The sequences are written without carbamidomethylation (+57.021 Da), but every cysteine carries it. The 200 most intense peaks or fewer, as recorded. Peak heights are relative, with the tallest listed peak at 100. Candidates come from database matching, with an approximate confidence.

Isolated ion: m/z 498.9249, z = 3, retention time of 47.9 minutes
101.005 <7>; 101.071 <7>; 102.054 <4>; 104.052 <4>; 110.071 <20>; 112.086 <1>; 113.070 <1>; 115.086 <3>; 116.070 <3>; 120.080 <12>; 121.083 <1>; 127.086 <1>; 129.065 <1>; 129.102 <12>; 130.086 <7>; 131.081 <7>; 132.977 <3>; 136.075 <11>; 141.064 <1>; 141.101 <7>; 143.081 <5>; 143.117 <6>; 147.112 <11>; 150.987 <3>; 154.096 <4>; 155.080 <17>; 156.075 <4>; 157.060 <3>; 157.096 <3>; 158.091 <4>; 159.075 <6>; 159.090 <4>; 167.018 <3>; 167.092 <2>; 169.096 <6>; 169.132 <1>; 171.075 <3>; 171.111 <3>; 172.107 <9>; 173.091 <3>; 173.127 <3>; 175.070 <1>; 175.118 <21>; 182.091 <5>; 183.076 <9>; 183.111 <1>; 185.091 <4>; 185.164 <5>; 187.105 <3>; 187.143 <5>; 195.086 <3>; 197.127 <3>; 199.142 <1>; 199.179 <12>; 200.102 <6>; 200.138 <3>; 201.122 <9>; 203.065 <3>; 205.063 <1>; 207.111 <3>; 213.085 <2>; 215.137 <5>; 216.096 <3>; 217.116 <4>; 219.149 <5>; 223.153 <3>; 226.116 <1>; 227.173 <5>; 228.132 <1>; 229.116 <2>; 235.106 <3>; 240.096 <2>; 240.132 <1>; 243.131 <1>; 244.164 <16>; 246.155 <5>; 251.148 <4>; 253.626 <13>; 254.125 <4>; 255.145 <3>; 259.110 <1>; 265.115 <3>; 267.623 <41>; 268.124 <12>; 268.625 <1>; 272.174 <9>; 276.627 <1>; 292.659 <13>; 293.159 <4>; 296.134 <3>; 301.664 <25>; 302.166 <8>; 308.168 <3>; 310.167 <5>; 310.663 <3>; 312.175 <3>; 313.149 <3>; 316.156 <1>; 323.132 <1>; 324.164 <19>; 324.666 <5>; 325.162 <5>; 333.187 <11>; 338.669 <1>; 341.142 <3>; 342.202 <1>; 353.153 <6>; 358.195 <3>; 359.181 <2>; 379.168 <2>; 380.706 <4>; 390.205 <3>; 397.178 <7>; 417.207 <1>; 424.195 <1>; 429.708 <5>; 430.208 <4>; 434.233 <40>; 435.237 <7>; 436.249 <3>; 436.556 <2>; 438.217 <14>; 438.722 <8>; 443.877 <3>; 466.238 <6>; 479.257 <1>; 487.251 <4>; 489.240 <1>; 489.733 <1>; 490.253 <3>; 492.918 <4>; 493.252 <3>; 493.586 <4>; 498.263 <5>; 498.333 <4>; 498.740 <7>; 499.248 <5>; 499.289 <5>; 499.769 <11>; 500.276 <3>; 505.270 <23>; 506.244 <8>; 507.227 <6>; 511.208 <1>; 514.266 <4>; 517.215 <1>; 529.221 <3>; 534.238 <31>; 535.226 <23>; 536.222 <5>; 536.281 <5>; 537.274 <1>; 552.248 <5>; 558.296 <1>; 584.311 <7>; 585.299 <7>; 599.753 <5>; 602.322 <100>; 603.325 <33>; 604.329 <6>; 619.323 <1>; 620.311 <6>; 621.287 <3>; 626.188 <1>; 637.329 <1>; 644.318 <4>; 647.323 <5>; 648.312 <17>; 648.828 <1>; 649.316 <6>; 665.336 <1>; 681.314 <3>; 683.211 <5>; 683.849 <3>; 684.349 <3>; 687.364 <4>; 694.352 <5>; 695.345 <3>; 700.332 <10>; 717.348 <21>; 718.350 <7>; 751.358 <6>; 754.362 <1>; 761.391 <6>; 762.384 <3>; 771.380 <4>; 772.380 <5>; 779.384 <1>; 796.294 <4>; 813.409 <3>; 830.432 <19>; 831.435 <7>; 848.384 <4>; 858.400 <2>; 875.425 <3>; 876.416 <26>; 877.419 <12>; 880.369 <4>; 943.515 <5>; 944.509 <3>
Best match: QAGTGHIIDPATSAR
Confidence: firm, 99%
Also possible: none found
Chemical formula: C62H103N21O22
Theoretical neutral mass: 1493.7587 Da
Matched intensity: 64%
From protein: Plectin (PLEC, Q15149)
Protein's organism: Homo sapiens
Precursor neutral mass: 1493.753 Da
Interpreted peaks:
y6: 602.322
b6-18^2: 267.623
y4: 434.233
y6 isotope: 603.325
b6-18: 534.238
b9-17: 876.416
y6^2: 301.664
y5: 505.270
b6-17: 535.226
y7: 717.348
y1: 175.118
immonium H: 110.071
y8: 830.432
b7-18^2: 324.164
int(AT-18): 155.080
b7-17: 648.312
b9-18^2: 438.217
y6-18^2: 292.659
b6-18^2 isotope: 268.124
b9-17 isotope: 877.419
int(II-28): 199.179
y3: 333.187
a2: 172.107
int(ID-28): 201.122
b2-17: 183.076
b9-18^2 isotope: 438.722
y6^2 isotope: 302.166
a1: 101.071
int(GT-28): 131.081
y6-18: 584.311
y8 isotope: 831.435
y7 isotope: 718.350
y6-17: 585.299
b5-18: 397.178
y4 isotope: 435.237
int(PA-28): 141.101
b2: 200.102
int(PA): 169.096
y6 2nd isotope: 604.329
b7-17 isotope: 649.316
int(GTGH): 353.153
b8-17: 761.391
int(GT): 159.075
y9: 943.515
b2-18: 182.091
b6: 552.248
b7-18^2 isotope: 324.666
b7-18: 647.323
int(II): 227.173
y2: 246.155
precursor-18^3: 492.918
int(HI): 251.148
precursor-18^3 2nd isotope: 493.586
y6-18^2 isotope: 293.159
b8-18^2: 380.706
int(DP-28): 185.091
y1-17: 158.091
int(GHI): 308.168
y14^2 isotope: 684.349
int(GTG): 216.096
int(GH): 195.086
int(HI-28): 223.153
b4-17: 341.142
y14^2: 683.849
y8-17: 813.409
precursor-18^3 isotope: 493.252
int(TGH): 296.134
int(AT): 173.091
b9-18: 875.425
int(ID): 229.116
int(DP): 213.085
int(GH-28): 167.092
b3-17: 240.096
y7^2: 359.181
b6^2: 276.627
immonium R-17: 112.086
int(HIID): 479.257
y3-17: 316.156
int(AG): 129.065
b6-18^2 2nd isotope: 268.625
y4-17: 417.207
int(IID): 342.202
int(GT-18): 141.064
b7: 665.336

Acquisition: Biological source: Homo sapiens. Fragmentation method: HCD.